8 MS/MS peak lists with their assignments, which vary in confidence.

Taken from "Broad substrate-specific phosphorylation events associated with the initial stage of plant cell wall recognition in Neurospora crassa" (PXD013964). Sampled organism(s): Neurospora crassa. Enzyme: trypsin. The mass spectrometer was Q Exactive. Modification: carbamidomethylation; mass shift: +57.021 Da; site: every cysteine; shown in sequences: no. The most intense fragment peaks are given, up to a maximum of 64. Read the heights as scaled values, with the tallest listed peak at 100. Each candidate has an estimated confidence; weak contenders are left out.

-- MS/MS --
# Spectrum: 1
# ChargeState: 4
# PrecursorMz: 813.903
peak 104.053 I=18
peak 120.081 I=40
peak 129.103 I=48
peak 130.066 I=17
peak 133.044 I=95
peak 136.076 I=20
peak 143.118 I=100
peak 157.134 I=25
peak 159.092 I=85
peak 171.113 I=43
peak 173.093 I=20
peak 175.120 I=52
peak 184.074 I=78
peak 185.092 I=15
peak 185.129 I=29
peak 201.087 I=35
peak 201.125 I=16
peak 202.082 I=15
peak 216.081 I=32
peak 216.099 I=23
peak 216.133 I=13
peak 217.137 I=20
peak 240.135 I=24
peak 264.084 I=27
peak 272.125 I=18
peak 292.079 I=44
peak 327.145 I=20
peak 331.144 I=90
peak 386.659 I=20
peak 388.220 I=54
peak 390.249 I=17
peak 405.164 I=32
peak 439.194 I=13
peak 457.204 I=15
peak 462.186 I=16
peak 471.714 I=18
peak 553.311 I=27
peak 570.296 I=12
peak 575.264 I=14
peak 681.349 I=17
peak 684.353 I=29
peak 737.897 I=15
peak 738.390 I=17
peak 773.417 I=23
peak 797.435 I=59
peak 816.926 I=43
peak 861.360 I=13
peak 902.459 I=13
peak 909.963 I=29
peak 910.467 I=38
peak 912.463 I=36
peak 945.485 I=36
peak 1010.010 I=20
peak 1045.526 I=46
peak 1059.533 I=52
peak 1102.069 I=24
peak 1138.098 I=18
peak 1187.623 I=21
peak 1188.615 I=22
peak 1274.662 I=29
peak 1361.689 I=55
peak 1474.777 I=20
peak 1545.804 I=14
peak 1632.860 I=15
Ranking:
- AVCMLSNTTAIAEAWSALSSKFDLMYSKR as its M+1 isotope [90%]
- AVCMLSN(+0.98)TTAIAEAWSALSSKFDLMYSKR [10%]
The extra dalton could be deamidation or an isotope peak.
Modifications: only the fixed ones; Formula: C142H227N37O44S3; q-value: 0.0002; Measured neutral mass: 3251.583 Da (M+1 peak)
Peak identities (best match): 143.118 (a2), 133.044 (immonium C(cam)), 331.144 (b3), 159.092 (immonium W), 184.074 (internal-SN-H2O), 797.435 (y6), 1361.689 (y11), 1059.533 (y8), 175.120 (y1), 1045.526 (y18++), 292.079 (internal-CM), 171.113 (b2), 816.926 (y14++), 120.081 (immonium F), 910.467 (y15++ isotope), 912.463 (y7), 945.485 (y16++), 201.087 (internal-AE), 405.164 (internal-CML), 909.963 (y15++), 1274.662 (y10), 185.129 (internal-AI), 684.353 (y5), 264.084 (internal-CM-CO), 553.311 (y4), 157.134 (internal-AI-CO), 1102.069 (y19++), 216.099 (internal-NT), 773.417 (y13++), 1187.623 (y9), 1474.777 (y12), 173.093 (internal-TA), 1010.010 (y17++), 136.076 (immonium Y), 272.125 (internal-AEA), 104.053 (immonium M), 681.349 (y11++), 390.249 (y3), 201.125 (internal-LS), 462.186 (b4), 1632.860 (y14), 737.897 (y12++), 202.082 (internal-SN), 575.264 (b5), 1545.804 (y13), 216.133 (internal-SK)

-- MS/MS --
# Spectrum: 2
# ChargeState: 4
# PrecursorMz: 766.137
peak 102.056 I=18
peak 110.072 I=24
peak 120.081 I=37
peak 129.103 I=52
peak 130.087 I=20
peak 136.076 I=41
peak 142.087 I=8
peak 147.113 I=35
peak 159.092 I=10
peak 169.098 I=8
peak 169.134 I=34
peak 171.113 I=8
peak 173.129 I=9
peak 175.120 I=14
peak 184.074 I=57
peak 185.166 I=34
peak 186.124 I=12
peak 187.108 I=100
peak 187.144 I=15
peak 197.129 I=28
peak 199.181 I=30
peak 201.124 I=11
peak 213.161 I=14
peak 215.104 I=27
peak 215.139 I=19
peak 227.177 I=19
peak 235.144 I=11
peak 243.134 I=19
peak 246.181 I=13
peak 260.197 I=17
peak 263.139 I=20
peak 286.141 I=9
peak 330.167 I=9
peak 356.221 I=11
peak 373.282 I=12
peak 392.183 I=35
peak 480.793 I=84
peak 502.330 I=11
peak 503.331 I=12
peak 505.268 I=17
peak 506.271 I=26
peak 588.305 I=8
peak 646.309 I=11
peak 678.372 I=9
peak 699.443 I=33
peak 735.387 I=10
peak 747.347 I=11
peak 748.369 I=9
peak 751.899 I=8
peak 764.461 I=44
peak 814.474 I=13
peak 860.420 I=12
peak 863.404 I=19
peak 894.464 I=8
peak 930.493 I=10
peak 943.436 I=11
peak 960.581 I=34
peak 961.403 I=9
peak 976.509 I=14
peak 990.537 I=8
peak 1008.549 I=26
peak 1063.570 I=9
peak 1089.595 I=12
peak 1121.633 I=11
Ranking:
- DVTTGKEETLEAN(+0.98)GLFYAIGHDPATALVK [90%]
Modifications: deamidation on N13; Formula: C136H213N33O47; Measured neutral mass: 3060.519 Da
Peak identities: 187.108 (a2), 129.103 (y1-H2O), 136.076 (immonium Y), 120.081 (immonium F), 147.113 (y1), 699.443 (y7), 215.104 (b2), 1008.549 (y10), 110.072 (immonium H), 130.087 (y1-NH3), 102.056 (immonium E), 246.181 (y2), 814.474 (y8), 1121.633 (y11), 943.436 (b9-H2O), 286.141 (internal-N(+0.98)GL), 678.372 (y13++), 990.537 (y10-H2O), 751.899 (y14++), 894.464 (y17++)

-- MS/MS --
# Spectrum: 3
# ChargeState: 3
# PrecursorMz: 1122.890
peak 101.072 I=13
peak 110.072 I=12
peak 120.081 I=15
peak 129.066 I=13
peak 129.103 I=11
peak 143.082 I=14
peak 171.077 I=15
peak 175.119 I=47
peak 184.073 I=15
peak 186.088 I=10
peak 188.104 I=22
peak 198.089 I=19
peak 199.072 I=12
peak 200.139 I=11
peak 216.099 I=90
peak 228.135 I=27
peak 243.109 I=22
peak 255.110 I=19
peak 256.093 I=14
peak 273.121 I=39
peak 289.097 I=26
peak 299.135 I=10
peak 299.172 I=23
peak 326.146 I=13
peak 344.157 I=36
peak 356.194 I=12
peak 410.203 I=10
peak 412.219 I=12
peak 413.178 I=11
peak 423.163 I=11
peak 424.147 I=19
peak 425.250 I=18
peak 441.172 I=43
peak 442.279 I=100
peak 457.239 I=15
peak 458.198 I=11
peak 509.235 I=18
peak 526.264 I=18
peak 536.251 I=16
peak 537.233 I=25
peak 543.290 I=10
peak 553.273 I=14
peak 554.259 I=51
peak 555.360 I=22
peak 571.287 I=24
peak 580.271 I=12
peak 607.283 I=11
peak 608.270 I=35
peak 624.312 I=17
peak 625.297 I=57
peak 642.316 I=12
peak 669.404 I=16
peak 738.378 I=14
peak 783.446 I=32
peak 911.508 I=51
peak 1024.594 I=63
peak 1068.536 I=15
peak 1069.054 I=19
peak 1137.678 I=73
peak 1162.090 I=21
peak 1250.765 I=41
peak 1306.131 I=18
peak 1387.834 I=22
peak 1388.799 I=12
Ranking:
- NTGANLAICQWGFDDEAN(+0.98)HLLLQNNLPAVR as its M+1 isotope [60%]
- NTGANLAICQWGFDDEANHLLLQNNLPAVR as its M+2 isotope [25%]
- NTGANLAICQ(+0.98)WGFDDEANHLLLQNNLPAVR as its M+1 isotope [5%]
The extra dalton could be deamidation or an isotope peak.
Measured neutral mass: 3365.648 Da (M+1 peak)
Peak identities (best match): 442.279 (y4), 216.099 (b2), 1137.678 (y10), 1024.594 (y9), 625.297 (b7-NH3), 911.508 (y8), 554.259 (b6-NH3), 175.119 (y1), 441.172 (b5-NH3), 1250.765 (y11), 273.121 (b3), 344.157 (b4), 783.446 (y7), 228.135 (internal-NL), 289.097 (internal-CQ), 571.287 (b6), 299.172 (internal-ANL), 1387.834 (y12), 188.104 (a2), 555.360 (y5), 243.109 (internal-QN), 1162.090 (y20++), 255.110 (b3-H2O), 198.089 (b2-H2O), 1069.054 (y19++), 1306.131 (y22++), 425.250 (y4-NH3), 624.312 (b7-H2O), 669.404 (y6), 120.081 (immonium F), 738.378 (b8-NH3), 553.273 (b6-H2O), 256.093 (b3-NH3), 101.072 (immonium Q), 129.066 (internal-GA), 326.146 (b4-H2O), 110.072 (immonium H), 642.316 (b7), 356.194 (internal-LQN), 199.072 (b2-NH3), 200.139 (internal-NL-CO), 458.198 (b5), 186.088 (internal-AN), 543.290 (a6)

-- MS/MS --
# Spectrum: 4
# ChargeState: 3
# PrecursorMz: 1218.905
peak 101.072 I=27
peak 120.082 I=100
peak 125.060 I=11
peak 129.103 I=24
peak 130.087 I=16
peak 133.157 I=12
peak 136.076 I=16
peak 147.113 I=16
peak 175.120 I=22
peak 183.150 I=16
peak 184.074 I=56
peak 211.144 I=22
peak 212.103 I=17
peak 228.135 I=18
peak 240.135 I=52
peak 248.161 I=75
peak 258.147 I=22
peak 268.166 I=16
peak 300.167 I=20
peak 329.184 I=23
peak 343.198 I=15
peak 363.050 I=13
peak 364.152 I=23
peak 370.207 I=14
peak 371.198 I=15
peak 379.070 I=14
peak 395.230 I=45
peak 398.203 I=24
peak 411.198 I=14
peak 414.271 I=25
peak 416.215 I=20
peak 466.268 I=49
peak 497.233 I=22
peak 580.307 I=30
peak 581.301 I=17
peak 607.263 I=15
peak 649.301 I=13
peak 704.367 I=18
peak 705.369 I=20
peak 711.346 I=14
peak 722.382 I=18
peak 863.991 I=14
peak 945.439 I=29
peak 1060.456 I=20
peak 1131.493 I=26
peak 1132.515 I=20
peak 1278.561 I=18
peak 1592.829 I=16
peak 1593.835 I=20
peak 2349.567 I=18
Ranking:
- GSLASPGGIGDSTLGGSAAAGGGGGVFDTFADSFMNAFTK as its M+2 isotope [90%]
Modifications: none; Formula: C158H238N42O56S; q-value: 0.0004; Measured neutral mass: 3653.693 Da (M+2 peak)
Peak identities: 120.082 (immonium F), 248.161 (y2), 240.135 (b3-H2O), 466.268 (y4), 395.230 (y3), 580.307 (y5), 945.439 (y8), 1131.493 (y10), 398.203 (b5-H2O), 129.103 (y1-H2O), 329.184 (b4), 364.152 (internal-FDT), 258.147 (b3), 497.233 (internal-PGGIGD), 1132.515 (y37+++), 416.215 (b5), 1060.456 (y9), 722.382 (b9-H2O), 1278.561 (y11), 228.135 (internal-GGI), 212.103 (internal-PGG), 130.087 (y1-NH3), 147.113 (y1), 711.346 (y6)

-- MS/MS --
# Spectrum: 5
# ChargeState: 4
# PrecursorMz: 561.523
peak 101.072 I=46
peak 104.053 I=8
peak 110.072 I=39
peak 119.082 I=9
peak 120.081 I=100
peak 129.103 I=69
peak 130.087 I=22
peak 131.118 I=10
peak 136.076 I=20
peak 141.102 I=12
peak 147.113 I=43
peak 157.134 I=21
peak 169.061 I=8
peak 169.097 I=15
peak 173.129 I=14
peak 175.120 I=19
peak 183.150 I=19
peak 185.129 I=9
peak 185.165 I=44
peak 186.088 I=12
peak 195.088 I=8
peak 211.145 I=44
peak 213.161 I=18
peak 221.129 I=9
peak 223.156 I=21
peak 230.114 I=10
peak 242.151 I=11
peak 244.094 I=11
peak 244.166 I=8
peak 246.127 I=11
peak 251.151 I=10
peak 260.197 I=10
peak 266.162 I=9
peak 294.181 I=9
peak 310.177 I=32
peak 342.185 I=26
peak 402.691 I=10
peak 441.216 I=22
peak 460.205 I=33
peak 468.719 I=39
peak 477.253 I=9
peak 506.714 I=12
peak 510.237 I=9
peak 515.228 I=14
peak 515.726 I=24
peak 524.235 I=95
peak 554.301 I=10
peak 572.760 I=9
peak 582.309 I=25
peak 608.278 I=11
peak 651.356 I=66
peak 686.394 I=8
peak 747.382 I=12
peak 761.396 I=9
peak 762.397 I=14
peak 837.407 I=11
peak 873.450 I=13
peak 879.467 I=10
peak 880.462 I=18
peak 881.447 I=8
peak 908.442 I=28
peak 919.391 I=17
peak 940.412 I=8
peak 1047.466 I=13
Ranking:
- KHGHNETDQPAFTQPLMYK as its M+1 isotope [99%]
Modifications: none; Formula: C99H148N28O30S; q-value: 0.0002; Measured neutral mass: 2242.063 Da (M+1 peak)
Peak identities: 120.081 (immonium F), 524.235 (b9++), 129.103 (y1-H2O), 651.356 (y5), 101.072 (immonium Q), 211.145 (internal-PL), 147.113 (y1), 110.072 (immonium H), 460.205 (b8++), 310.177 (y2), 342.185 (internal-PLM), 515.726 (b9-NH3++), 441.216 (y3), 130.087 (y1-NH3), 136.076 (immonium Y), 183.150 (internal-PL-CO), 880.462 (y7), 169.097 (internal-PA), 515.228 (b9-H2O++), 1047.466 (b9), 141.102 (internal-PA-CO), 608.278 (b11++), 244.094 (internal-NE), 554.301 (y4), 230.114 (internal-TQ), 402.691 (b7++), 572.760 (b10++), 266.162 (b2), 195.088 (internal-HG), 104.053 (immonium M)

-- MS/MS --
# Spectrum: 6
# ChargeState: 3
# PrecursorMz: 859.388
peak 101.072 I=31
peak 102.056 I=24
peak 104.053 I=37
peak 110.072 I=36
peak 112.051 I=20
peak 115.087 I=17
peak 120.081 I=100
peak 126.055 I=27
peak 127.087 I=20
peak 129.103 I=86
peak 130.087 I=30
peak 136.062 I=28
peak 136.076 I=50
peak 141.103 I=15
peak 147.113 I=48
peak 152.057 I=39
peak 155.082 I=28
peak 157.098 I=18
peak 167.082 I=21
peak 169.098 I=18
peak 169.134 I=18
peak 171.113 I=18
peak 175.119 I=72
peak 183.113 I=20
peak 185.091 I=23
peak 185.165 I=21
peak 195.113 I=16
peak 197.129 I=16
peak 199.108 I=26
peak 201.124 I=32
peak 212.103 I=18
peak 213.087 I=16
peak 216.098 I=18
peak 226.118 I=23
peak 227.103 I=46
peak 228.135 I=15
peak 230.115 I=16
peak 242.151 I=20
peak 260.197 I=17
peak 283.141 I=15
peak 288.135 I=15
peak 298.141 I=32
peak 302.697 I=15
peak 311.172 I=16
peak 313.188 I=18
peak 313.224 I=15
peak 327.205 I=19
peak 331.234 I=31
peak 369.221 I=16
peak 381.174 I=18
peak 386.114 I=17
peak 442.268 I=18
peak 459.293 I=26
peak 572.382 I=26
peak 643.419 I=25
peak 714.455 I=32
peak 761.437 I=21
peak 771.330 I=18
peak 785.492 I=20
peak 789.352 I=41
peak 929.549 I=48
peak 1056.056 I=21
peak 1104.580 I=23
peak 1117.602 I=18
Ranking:
- AFS(+79.97)PSSETPEATSSGMGSAAALQALK [70%]
- AFSPSSET(+79.97)PEATSSGMGSAAALQALK [5%]
The fragments leave the site open.
Measured neutral mass: 2575.142 Da
Peak identities (best match): 120.081 (immonium F), 129.103 (y1-H2O), 929.549 (y10), 147.113 (y1), 789.352 (b8-H3PO4), 104.053 (immonium M), 714.455 (y7), 298.141 (internal-PEA), 101.072 (immonium Q), 331.234 (y3), 130.087 (y1-NH3), 572.382 (y5), 459.293 (y4), 643.419 (y6), 102.056 (immonium E), 785.492 (y8), 327.205 (internal-AAAL), 442.268 (y4-NH3), 216.098 (internal-GSA), 1117.602 (y12), 212.103 (internal-SAA-H2O), 313.188 (internal-ALQ), 386.114 (b3), 260.197 (y2), 230.115 (internal-SAA), 313.224 (y3-H2O), 288.135 (b3-H3PO4)

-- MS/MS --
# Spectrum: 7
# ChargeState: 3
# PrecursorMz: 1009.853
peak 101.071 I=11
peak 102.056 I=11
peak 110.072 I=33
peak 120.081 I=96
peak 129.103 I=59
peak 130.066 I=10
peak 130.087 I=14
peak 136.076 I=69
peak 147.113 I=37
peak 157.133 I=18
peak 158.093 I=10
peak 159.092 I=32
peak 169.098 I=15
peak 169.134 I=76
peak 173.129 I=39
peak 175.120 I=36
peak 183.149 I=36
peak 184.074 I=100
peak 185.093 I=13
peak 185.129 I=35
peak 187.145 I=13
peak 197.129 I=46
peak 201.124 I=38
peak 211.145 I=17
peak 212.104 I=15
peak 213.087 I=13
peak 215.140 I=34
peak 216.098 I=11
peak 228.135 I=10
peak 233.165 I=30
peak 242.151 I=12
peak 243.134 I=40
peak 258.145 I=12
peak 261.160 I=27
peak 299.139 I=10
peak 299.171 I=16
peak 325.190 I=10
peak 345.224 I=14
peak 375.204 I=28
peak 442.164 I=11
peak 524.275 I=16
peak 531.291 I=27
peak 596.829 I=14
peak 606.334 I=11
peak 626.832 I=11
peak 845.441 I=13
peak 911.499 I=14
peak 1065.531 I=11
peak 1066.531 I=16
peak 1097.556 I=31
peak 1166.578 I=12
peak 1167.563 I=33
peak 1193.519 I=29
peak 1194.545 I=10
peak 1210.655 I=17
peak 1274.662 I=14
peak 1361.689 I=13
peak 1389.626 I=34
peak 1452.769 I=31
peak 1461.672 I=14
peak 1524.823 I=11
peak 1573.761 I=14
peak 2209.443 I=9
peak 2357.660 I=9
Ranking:
- TVTNIRPEWLLEIAPVYYDLDTFEK as its M+2 isotope [90%]
Modifications: none; Formula: C142H213N31O42; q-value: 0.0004; Measured neutral mass: 3026.537 Da (M+2 peak)
Peak identities: 120.081 (immonium F), 136.076 (immonium Y), 129.103 (y1-H2O), 173.129 (a2), 201.124 (b2), 147.113 (y1), 159.092 (immonium W), 1097.556 (b9), 1452.769 (b12), 1193.519 (y9), 1210.655 (b10), 524.275 (y4), 130.087 (y1-NH3), 596.829 (b10-H2O++), 1573.761 (y13), 911.499 (b8), 258.145 (y2-H2O), 102.056 (immonium E), 130.066 (y2-NH3++)

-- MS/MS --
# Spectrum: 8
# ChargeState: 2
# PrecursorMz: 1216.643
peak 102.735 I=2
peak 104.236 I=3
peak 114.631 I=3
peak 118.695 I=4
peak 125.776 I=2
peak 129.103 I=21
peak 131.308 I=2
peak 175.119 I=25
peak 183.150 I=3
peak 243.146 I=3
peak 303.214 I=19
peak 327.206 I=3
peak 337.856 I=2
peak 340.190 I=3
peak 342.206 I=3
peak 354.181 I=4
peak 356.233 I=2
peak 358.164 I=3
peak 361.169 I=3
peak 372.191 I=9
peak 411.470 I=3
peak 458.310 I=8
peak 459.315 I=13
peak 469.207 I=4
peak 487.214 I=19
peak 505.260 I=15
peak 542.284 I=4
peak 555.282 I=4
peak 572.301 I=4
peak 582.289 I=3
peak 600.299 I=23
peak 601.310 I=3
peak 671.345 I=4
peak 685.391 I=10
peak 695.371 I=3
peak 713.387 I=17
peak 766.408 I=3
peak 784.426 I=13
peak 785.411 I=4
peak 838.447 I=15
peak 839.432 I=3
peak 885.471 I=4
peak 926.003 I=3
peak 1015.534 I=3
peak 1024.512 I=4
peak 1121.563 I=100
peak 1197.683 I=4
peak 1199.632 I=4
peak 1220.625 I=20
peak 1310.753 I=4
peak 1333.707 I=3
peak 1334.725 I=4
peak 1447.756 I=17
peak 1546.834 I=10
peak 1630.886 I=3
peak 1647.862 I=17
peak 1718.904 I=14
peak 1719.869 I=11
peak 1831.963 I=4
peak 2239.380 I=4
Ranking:
- GGKEDLLATVNLVPGESVYGEKR as its M+1 isotope [99%]
Modifications: none; Formula: C106H175N29O36; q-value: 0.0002; Measured neutral mass: 2431.271 Da (M+1 peak)
Peak identities: 1121.563 (y10), 175.119 (y1), 600.299 (b6), 1220.625 (y11), 487.214 (b5), 303.214 (y2), 1447.756 (y13), 713.387 (b7), 1647.862 (y15), 838.447 (y7), 1718.904 (y16), 784.426 (b8), 685.391 (a7), 1546.834 (y14), 372.191 (b4), 885.471 (b9), 469.207 (b5-H2O), 1024.512 (y9), 1831.963 (y17), 1310.753 (b13), 354.181 (b4-H2O), 572.301 (a6), 342.206 (internal-DLL), 327.206 (internal-VNL), 1333.707 (y12), 243.146 (b3), 695.371 (b7-H2O), 358.164 (internal-EDL), 582.289 (b6-H2O), 766.408 (b8-H2O)